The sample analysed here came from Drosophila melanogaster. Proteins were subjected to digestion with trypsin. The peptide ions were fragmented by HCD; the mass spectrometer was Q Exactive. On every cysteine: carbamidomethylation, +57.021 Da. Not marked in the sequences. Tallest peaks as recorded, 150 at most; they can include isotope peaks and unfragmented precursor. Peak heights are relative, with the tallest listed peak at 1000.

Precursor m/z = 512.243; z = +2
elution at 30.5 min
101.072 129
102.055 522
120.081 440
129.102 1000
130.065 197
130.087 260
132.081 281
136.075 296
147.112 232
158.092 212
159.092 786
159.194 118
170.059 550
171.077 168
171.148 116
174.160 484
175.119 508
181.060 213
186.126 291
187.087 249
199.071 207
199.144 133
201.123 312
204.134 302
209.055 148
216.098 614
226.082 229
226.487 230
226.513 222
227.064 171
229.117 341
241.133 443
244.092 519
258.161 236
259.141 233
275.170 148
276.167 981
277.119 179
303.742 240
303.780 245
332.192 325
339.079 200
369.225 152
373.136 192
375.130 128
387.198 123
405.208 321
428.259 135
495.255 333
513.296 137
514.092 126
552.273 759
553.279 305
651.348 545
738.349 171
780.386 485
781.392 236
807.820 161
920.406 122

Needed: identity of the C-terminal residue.
It is arginine (R).

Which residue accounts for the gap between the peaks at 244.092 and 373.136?
For a gap of 129.044, the match is glutamate (E), with residue mass 129.043.

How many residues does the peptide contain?
Length: 8 residues.

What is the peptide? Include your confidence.
NEEVFETR [very high]

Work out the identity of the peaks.
175.119 → y1
276.167 → y2
405.208 → y3
552.273 → y4
651.348 → y5
780.386 → y6
244.092 → b2
373.136 → b3
158.092 → y1-NH3
259.141 → y2-NH3
387.198 → y3-H2O
226.082 → b2-H2O
227.064 → b2-NH3
216.098 → a2
102.055 → E immonium
120.081 → F immonium
553.279 → y4 isotope
781.392 → y6 isotope

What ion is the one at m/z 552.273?
m/z 552.273 is identified as y4, representing the last 4 residues (FETR), charge 1+.

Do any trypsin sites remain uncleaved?
None were missed.

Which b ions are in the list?
b2 and b3.

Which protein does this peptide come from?
Phosphotransferase (Hex-C, Q9GTU5), residues 322 to 329.